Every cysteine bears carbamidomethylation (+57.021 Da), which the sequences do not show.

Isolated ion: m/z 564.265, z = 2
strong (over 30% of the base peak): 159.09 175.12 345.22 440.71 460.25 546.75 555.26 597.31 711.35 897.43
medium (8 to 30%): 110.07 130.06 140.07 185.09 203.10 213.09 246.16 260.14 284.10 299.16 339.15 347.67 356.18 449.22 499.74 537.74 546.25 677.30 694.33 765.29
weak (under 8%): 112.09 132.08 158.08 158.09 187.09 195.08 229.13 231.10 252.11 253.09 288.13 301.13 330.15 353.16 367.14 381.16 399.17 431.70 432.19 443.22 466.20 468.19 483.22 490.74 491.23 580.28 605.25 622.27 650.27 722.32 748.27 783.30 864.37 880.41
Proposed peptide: ETWNHDVAR, 99%
PTMs: none; Elemental formula: C48H70N16O16; Explained intensity: 80%; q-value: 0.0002; Precursor neutral mass: 1126.515 Da; Residues the ladder does not order: none
Marked peaks: 110.07 immonium H; 112.09 immonium R-NH3; 158.09 y1-NH3; 159.09 immonium W; 175.12 y1; 203.10 a2; 213.09 b2-H2O; 229.13 y2-NH3; 231.10 b2; 246.16 y2; 252.11 int NH; 253.09 int HD; 260.14 int TW-CO; 288.13 int TW; 299.16 y5^2; 301.13 int WN; 345.22 y3; 347.67 y6-NH3^2; 356.18 y6^2; 367.14 int NHD; 399.17 b3-H2O; 440.71 y7-NH3^2; 443.22 y4-NH3; 449.22 y7^2; 460.25 y4; 466.20 int NHDV; 490.74 y8-H2O^2; 491.23 y8-NH3^2; 499.74 y8^2; 555.26 parent-H2O^2; 580.28 y5-NH3; 597.31 y5; 650.27 b5-H2O; 694.33 y6-NH3; 711.35 y6; 765.29 b6-H2O; 783.30 b6; 864.37 b7-H2O; 880.41 y7-NH3; 897.43 y7

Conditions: Digestion protease: trypsin. The spectra come from Orbitrap Exploris 480, and fragmentation was by HCD.